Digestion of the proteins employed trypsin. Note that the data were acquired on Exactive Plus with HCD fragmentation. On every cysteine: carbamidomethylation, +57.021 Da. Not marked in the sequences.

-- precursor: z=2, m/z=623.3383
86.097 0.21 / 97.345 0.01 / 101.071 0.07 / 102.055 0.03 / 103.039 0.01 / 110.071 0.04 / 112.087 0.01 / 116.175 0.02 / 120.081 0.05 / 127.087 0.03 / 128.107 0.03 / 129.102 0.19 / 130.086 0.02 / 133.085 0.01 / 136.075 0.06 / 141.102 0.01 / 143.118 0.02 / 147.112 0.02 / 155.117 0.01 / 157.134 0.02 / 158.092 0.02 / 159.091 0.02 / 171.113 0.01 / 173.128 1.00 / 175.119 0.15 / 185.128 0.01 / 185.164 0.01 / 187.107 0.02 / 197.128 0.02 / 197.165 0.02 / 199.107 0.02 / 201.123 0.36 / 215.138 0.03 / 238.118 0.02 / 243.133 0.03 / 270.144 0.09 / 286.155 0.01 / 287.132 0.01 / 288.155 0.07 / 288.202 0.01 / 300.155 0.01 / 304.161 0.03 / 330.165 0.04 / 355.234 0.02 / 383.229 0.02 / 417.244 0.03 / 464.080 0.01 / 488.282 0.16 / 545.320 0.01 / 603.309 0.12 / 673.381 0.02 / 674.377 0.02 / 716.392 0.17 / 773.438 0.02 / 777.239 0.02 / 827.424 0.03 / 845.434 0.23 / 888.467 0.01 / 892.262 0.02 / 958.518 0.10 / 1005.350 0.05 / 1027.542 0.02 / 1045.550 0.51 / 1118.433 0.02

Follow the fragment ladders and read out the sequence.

For precursor m/z 623.3383 and charge 2+: neutral mass 1244.662 Da.

y series read C-terminus first; origin at water plus a proton (19.018):
y1 175.119: +156.101 = R
y2 304.161: +129.042 = E
y3 417.244: +113.083 = L/I
y4 488.282: +71.038 = A
y5 603.309: +115.027 = D
y6 716.392: +113.083 = L/I
y7 845.434: +129.042 = E
y8 958.518: +113.084 = L/I
y9 1045.550: +87.032 = S
Intact peptide (MH+) less the final y ion: 200.12 = possibly L/I + S, or T + V

Reading the b ions from the N-terminus, with a proton (1.007) as the start:
b2 201.123: +200.116 = possibly L/I + S, or T + V
b3 288.155: +87.032 = S

From these steps alone: <gap 200.116>SLELDALER. Read L as L or I.

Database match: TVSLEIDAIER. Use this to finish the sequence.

Gap 200.116 -> TV (200.116)
Whole peptide: calculated 1244.661 Da, measured 1244.662.

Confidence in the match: 0.99
Matched peaks:
175.119  y1
304.161  y2
417.244  y3
488.282  y4
603.309  y5
716.392  y6
845.434  y7
958.518  y8
1045.550  y9
201.123  b2
288.155  b3
158.092  y1-17
287.132  y2-17
827.424  y7-18
1027.542  y9-18
270.144  b3-18
383.229  b4-18
173.128  a2
157.134  int AI-28
185.128  int AI
187.107  int VS
215.138  int LE-28
243.133  int LE
300.155  int IDA
330.165  int SLE
86.097  imm L/I
102.055  imm E
112.087  imm R-17